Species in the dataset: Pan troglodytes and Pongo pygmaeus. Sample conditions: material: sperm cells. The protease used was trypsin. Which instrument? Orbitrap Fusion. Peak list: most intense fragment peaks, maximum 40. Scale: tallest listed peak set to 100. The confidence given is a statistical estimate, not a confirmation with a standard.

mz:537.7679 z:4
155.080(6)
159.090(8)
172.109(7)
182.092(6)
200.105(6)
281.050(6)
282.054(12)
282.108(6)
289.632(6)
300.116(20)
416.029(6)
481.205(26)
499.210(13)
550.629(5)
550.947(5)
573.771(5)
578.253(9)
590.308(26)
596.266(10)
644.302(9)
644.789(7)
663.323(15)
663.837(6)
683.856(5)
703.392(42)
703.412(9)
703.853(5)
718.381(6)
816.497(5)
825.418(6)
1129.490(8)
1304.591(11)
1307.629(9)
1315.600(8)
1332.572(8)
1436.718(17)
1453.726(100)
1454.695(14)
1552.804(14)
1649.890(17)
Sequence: no confident match